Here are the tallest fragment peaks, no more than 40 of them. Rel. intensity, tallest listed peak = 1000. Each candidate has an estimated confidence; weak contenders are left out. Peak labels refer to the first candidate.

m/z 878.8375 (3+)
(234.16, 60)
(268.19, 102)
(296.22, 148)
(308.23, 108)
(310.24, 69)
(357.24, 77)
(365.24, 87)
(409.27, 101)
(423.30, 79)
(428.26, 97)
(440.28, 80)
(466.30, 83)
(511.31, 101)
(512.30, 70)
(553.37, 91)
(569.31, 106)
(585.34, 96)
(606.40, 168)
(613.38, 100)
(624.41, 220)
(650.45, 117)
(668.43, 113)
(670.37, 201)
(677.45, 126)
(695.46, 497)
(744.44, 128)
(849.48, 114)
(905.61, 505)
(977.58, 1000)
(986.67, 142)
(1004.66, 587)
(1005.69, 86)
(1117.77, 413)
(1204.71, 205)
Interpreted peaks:
234.16: y2
268.19: b3
365.24: y3
423.30: b5-NH3
440.28: b5
511.31: b6
569.31: y5
606.40: b7-H2O
624.41: b7
650.45: b14-H2O++ or y13-H2O++
670.37: y6
677.45: b8-H2O
695.46: b8
744.44: b16++
905.61: b10
977.58: y9
986.67: b11-H2O
1004.66: b11
1005.69: b11 isotope
1117.77: b12
1204.71: y12
Interpretation: APVATALAPLVLLSLGGLPPLTGFMSK
Probability: 99%
Calculated mass: 2633.5230 Da; Precursor mass error: -12.3 ppm; Backbone bonds with an ion: 15 of 26; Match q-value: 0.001; Protein match: NADH-ubiquinone oxidoreductase chain 2 (ND2, A0A2D1CGX7); Organism: Sparus aurata; Observed mass: 2633.491 Da

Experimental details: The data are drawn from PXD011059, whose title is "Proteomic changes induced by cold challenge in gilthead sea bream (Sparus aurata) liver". The biological material was derived from Sparus aurata. Experimental condition: material: liver (pool of three fish); time: t0 (start, 18 °C); medium: experimental feed formulation; setting: recirculating aquaculture system tanks; extract: urea/thiourea/CHAPS protein extract, filter-aided tryptic digest. The digesting enzyme was trypsin. Acquisition was done on Q-Tof Ultima. Expect fragment mass errors of up to 0.5 m/z.